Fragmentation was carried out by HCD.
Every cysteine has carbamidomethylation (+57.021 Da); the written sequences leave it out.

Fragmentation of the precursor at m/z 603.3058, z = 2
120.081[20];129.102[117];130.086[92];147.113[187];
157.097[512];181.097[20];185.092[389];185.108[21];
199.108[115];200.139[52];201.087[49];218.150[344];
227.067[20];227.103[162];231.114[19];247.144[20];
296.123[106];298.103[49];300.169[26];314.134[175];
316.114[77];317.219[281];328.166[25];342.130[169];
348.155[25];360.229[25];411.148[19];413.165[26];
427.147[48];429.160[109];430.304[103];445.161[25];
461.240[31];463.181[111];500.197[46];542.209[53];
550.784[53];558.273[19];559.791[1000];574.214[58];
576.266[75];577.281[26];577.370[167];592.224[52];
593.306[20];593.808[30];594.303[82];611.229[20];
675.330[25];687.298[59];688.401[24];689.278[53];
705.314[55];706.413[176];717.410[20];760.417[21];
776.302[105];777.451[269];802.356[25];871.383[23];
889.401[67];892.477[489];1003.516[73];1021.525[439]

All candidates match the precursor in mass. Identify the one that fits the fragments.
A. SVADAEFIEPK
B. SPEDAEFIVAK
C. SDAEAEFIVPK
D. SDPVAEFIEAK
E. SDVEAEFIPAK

B; SPEDAEFIVAK.

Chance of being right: 99%
Peak assignments: F immonium at 120.081 | y1-H2O+ at 129.102 | y1-NH3+ at 130.086 | y1+ at 147.113 | a2+ at 157.097 | b2+ at 185.092 | int. PE-CO at 199.108 | y2-H2O+ at 200.139 | int. AE at 201.087 | y2+ at 218.150 | int. PE at 227.103 | b3-H2O+ at 296.123 | int. EDA-H2O at 298.103 | b3+ at 314.134 | int. EDA at 316.114 | y3+ at 317.219 | int. PED at 342.130 | int. AEF at 348.155 | int. FIV at 360.229 | b4-H2O+ at 411.148 | int. PEDA at 413.165 | b4+ at 429.160 | y4+ at 430.304 | int. AEFI at 461.240 | int. DAEF at 463.181 | b5+ at 500.197 | int. PEDAE at 542.209 | y10-H2O++ at 550.784 | y10++ at 559.791 | y5+ at 577.370 | p-H2O++ at 594.303 | b6-H2O+ at 611.229 | y6-H2O+ at 688.401 | int. PEDAEF at 689.278 | y6+ at 706.413 | y7-NH3+ at 760.417 | y7+ at 777.451 | b8-H2O+ at 871.383 | b8+ at 889.401 | y8+ at 892.477 | y9-H2O+ at 1003.516 | y9+ at 1021.525